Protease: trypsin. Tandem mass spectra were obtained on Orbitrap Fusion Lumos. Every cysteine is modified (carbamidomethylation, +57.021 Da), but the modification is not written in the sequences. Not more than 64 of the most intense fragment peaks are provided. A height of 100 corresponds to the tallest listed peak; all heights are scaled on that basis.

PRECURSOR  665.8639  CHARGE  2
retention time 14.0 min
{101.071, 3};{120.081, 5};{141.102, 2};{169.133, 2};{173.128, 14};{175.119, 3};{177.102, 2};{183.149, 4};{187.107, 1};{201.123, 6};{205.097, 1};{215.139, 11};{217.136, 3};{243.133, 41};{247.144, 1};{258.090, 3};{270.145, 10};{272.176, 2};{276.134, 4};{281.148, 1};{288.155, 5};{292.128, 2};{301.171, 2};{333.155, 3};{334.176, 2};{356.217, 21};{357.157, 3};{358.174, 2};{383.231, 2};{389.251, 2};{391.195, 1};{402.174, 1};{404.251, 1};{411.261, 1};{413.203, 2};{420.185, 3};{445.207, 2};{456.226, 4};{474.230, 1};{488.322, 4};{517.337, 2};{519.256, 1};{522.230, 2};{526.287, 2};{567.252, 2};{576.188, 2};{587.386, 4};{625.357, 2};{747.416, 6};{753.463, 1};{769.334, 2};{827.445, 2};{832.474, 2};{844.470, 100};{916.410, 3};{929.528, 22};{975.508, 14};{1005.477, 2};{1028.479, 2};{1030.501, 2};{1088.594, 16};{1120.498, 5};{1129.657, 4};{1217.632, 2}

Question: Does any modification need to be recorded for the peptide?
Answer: No.

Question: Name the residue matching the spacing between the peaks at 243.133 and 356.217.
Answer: Measured gap 113.084 versus residue mass 113.084: a match to leucine or isoleucine (L/I).

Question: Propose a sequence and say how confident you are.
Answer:
1. LELMPCVVLTR (very strong)

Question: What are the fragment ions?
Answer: y1 at 175.119, a2 at 215.139, b2 at 243.133, internal PC at 258.090, b3 at 356.217, internal PCV at 357.157, y3 at 389.251, internal PCVV at 456.226, y4 at 488.322, y5 at 587.386, y6 at 747.416, y7-17 at 827.445, y7 at 844.470, y8 at 975.508, y9 at 1088.594, y10 at 1217.632
Further peaks fit a co-eluting peptide: SISLPSLDLVSAK, 2+, precursor 665.39. Ions: b2 at 201.123, b3 at 288.155, y4 at 404.251, y5 at 517.337, y8 at 832.474, y9 at 929.528